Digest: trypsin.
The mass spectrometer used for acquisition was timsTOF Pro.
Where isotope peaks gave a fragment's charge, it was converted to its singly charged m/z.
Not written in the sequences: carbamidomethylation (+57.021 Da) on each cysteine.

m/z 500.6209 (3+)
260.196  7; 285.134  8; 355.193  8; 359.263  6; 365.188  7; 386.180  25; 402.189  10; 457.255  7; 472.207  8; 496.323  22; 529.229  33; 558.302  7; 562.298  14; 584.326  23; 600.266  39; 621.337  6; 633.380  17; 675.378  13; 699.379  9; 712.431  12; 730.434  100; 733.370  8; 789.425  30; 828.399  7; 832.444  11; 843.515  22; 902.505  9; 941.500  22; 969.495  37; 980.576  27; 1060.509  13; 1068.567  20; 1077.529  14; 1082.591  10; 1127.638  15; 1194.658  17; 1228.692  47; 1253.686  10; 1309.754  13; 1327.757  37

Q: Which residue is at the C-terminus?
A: Lysine, i.e. K.

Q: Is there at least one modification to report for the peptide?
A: No, none.

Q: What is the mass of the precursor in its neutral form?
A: With 1.00728 as the proton mass, (m/z − 1.00728) × 3 = 1498.841 Da.

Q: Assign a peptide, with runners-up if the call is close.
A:
#1 ATVTFHLPHHVLK (confidence 99%)

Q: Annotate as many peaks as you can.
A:
ion	m/z
y2	260.196
int(FH)	285.134
b4-H2O	355.193
y3	359.263
int(TFH)	386.180
y4	496.323
int(PHHVL)	584.326
y5	633.380
y6	730.434
y7	843.515
y8	980.576
y9	1127.638
y10	1228.692
y11-H2O	1309.754
y11	1327.757

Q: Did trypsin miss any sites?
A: No, none.

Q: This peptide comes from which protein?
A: Dual E2 ubiquitin-conjugating enzyme/E3 ubiquitin-protein ligase BIRC6 (Birc6, O88738), residues 220 to 232.

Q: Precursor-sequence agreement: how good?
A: We calculate m/z 500.6209, so the error is 0.0 ppm.

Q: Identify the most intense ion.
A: The identity of the m/z 730.434 peak is y6: the last 6 residues (PHHVLK), charge 1+.